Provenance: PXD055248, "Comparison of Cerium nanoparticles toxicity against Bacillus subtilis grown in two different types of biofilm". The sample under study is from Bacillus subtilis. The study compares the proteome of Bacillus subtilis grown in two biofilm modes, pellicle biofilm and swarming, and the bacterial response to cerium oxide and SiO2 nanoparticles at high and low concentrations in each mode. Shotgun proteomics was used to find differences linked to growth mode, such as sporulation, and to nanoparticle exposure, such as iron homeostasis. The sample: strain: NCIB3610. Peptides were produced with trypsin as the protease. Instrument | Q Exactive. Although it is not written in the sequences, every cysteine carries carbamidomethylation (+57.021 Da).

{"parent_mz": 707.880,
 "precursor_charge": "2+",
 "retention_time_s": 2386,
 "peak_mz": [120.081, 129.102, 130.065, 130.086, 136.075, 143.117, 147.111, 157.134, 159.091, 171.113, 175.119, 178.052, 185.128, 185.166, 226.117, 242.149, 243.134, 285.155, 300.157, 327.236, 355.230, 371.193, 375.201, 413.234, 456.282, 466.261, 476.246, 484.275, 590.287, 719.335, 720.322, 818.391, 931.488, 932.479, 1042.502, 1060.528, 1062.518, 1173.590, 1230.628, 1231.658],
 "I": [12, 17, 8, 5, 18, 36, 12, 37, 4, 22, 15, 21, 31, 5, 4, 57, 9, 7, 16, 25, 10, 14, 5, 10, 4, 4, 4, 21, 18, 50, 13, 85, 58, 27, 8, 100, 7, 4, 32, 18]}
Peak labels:
ion	m/z
int. LG-CO	143.12
a2	157.13
int. LG	171.11
y1	175.12
b2	185.13
b3	242.15
int. IE	243.13
int. GIE	300.16
a4	327.24
b4	355.23
y3	375.20
a5	456.28
b5-H2O	466.26
y4	476.25
b5	484.28
y5	590.29
y6	719.34
y7	818.39
y8	931.49
y9-H2O	1042.50
y9	1060.53
y10	1173.59
y11	1230.63
Best candidate: ALGIEIVENTAER - 0.99
Modified residues: none
Matched intensity: 76%
Backbone bonds with an ion: 10 of 12
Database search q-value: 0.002
Protein match: Putative esterase ComA2 (yuxO, P14205)
Neutral mass: 1413.745 Da
Residues the ladder does not order: A1-L2, A11-E12